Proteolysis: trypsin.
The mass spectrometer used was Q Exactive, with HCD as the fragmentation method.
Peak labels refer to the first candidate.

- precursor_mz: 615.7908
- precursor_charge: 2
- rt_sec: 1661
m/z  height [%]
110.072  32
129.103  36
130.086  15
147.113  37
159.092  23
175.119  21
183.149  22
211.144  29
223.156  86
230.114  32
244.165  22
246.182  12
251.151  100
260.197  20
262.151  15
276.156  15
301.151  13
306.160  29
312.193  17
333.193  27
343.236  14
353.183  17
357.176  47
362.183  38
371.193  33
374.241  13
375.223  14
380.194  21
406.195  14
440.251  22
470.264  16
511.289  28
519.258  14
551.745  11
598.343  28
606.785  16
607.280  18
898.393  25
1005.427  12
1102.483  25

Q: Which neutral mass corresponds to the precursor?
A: The m/z less the proton mass (1.00728), all multiplied by 2, is 1229.567 Da.

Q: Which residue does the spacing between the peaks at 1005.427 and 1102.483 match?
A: The gap is 97.056, which matches proline (P), residue mass 97.053.

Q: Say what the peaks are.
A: y1 147.113; y1-H2O 129.103; y2 333.193; b9 898.393; y10 1102.483; imm(W) 159.092; prec-NH3(2+) 607.280; prec-H2O(2+) 606.785; y1-NH3 130.086; y4 519.258; y9 1005.427; y10(2+) 551.745

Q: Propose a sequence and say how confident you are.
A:
1) KPNEGADGQ[Deamidated]WK 0.95